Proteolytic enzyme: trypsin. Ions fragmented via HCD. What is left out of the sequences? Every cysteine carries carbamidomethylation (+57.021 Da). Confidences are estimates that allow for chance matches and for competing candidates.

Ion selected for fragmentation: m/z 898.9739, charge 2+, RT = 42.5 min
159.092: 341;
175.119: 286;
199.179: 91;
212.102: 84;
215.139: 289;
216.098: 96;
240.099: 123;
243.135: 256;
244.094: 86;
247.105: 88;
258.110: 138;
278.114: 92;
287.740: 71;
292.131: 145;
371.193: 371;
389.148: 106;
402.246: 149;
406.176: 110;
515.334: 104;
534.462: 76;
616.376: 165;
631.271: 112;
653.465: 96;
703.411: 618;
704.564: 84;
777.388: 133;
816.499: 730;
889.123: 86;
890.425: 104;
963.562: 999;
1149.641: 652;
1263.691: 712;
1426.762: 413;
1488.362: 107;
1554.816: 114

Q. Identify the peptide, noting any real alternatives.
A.
1. IEQYNWFISTLNLR - 99%

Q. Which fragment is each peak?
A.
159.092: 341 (immonium W);
175.119: 286 (y1);
199.179: 91 (n/a);
212.102: 84 (n/a);
215.139: 289 (a2);
216.098: 96 (n/a);
240.099: 123 (internal EQ-H2O);
243.135: 256 (b2);
244.094: 86 (n/a);
247.105: 88 (n/a);
258.110: 138 (internal EQ);
278.114: 92 (internal YN);
287.740: 71 (n/a);
292.131: 145 (internal QY);
371.193: 371 (b3);
389.148: 106 (n/a);
402.246: 149 (y3);
406.176: 110 (internal QYN);
515.334: 104 (y4);
534.462: 76 (n/a);
616.376: 165 (y5);
631.271: 112 (b5-NH3);
653.465: 96 (n/a);
703.411: 618 (y6);
704.564: 84 (n/a);
777.388: 133 (n/a);
816.499: 730 (y7);
889.123: 86 (n/a);
890.425: 104 (n/a);
963.562: 999 (y8);
1149.641: 652 (y9);
1263.691: 712 (y10);
1426.762: 413 (y11);
1488.362: 107 (n/a);
1554.816: 114 (y12)

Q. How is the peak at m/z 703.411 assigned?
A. m/z 703.411 is y6: the last 6 residues (STLNLR), charge 1+.

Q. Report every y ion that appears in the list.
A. y1, y3, y4, y5, y6, y7, y8, y9, y10, y11 and y12.